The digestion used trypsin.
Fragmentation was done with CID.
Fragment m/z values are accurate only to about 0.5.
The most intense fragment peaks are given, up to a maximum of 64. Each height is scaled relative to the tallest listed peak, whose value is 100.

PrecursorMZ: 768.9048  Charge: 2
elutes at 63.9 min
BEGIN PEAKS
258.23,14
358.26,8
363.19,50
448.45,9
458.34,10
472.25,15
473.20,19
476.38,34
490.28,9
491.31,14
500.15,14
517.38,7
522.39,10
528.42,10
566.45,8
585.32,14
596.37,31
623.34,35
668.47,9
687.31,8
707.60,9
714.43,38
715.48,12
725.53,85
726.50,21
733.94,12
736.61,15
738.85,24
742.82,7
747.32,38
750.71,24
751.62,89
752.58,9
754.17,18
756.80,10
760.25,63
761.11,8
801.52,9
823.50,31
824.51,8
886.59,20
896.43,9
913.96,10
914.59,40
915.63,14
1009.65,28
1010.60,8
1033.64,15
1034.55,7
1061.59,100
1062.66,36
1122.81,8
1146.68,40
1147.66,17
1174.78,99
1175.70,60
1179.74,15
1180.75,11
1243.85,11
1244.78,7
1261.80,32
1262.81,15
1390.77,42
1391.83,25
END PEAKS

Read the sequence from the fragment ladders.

With a charge of 2+, the precursor at m/z 768.9048 amounts to 1535.795 Da as a neutral molecule.

y ladder, starting at 19.018 for water plus a proton, read from the C-terminus:
y? 363.19: +344.17 = an unassigned stretch
y? 476.38: +113.19 = L/I
y? 623.34: +146.96 = F
y? 736.61: +113.27 = L/I
y? 823.50: +86.89 = S
y? 1009.65: +186.15 = possibly W, or A + D, or E + G, or S + V (order not shown)
y? 1122.81: +113.16 = L/I
y? 1179.74: +56.93 = G
Subtracting the last y ion from MH+: 357.06 = an unassigned stretch

The b ladder begins at 1.007 (a proton) and is read from the N-terminus:
b? 358.26: +357.25 = an unassigned stretch
b? 528.42: +170.16 = possibly A + V, or G + L/I (order not shown)
b? 585.32: +56.90 = G
b? 714.43: +129.11 = E
b? 801.52: +87.09 = S
b? 914.59: +113.07 = L/I
b? 1061.59: +147.00 = F
b? 1174.78: +113.19 = L/I
b? 1261.80: +87.02 = S
b? 1390.77: +128.97 = E
From the end of the b ladder to the whole peptide (MH+, less water): 128.02 = K/Q

Partial sequence: <357.25>GLGESLFLSE(K/Q). Each L may be isoleucine.

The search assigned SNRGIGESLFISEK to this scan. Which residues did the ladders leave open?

357.25: SNR, 357.176 by calculation
Whole peptide: calculated 1535.794 Da, measured 1535.795.

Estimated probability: 99%
Annotated peaks: 363.19 [y3] | 476.38 [y4] | 623.34 [y5] | 736.61 [y6] | 823.50 [y7] | 1009.65 [y9] | 1122.81 [y10] | 1179.74 [y11] | 668.47 [y12(2+)] | 725.53 [y13(2+)] | 358.26 [b3] | 528.42 [b5] | 585.32 [b6] | 714.43 [b7] | 801.52 [b8] | 914.59 [b9] | 1061.59 [b10] | 1174.78 [b11] | 1261.80 [b12] | 1390.77 [b13] | 258.23 [y2-H2O] | 458.34 [y4-H2O] | 886.59 [a9] | 1033.64 [a10] | 760.25 [precursor-H2O(2+)] | 715.48 [b7 M+1] | 824.51 [y7 M+1] | 915.63 [b9 M+1] | 1010.60 [y9 M+1] | 1062.66 [b10 M+1] | 1175.70 [b11 M+1] | 1180.75 [y11 M+1] | 1262.81 [b12 M+1] | 1391.83 [b13 M+1]